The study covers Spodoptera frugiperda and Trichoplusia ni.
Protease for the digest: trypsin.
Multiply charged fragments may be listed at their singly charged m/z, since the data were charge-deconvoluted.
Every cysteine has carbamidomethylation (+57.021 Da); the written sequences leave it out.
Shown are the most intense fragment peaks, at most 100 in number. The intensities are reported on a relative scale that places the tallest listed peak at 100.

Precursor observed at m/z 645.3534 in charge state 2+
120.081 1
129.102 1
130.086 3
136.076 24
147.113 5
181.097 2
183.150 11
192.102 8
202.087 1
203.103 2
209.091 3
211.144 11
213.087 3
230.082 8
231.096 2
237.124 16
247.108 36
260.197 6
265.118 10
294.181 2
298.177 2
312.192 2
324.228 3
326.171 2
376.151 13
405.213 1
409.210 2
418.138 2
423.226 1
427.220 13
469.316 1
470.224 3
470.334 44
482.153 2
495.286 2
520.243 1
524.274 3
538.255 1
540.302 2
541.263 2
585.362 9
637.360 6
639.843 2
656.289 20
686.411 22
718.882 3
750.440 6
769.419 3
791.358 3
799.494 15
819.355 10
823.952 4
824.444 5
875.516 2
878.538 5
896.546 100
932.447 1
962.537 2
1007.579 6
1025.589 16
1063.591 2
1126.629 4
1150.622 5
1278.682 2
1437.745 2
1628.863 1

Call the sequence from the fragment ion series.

The neutral mass of the precursor (m/z 645.3534, 2+) is 1288.692 Da.

y series, C-terminal end first, starting from the mass of water plus a proton (19.018):
y1 147.113: +128.095 = K
y2 260.197: +113.084 = L/I
y4 470.334: +210.137 = a gap, perhaps L/I + P
y5 585.362: +115.028 = D
y6 686.411: +101.049 = T
y7 799.494: +113.083 = L/I
y8 896.546: +97.052 = P
y9 1025.589: +129.043 = E
y10 1126.629: +101.040 = T
From the end of the y ladder to the whole peptide (MH+): 163.07 = Y

So far the sequence reads YTEPLTD<210.137>LK, with masses in place of the unread parts. L = Leu or Ile.

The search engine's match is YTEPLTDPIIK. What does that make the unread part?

PI accounts for the 210.137 gap (calc. 210.137).
The peptide's calculated mass is 1288.691 Da.

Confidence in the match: 0.99
Fragment ions:
  129.102 y1-H2O
  130.086 y1-NH3
  136.076 imm(Y)
  147.113 y1
  183.150 internal-PL-CO
  203.103 internal-TE-CO
  211.144 internal-PL
  213.087 internal-DP
  231.096 internal-TE
  237.124 a2
  247.108 b2-H2O
  260.197 y2
  265.118 b2
  294.181 internal-PLT-H2O
  312.192 internal-PLT
  324.228 internal-PII
  326.171 internal-DPI
  376.151 b3-H2O
  427.220 internal-PLTD
  470.334 y4
  524.274 internal-PLTDP
  585.362 y5
  637.360 internal-PLTDPI
  686.411 y6
  799.494 y7
  878.538 y8-H2O
  896.546 y8
  1007.579 y9-H2O
  1025.589 y9
  1126.629 y10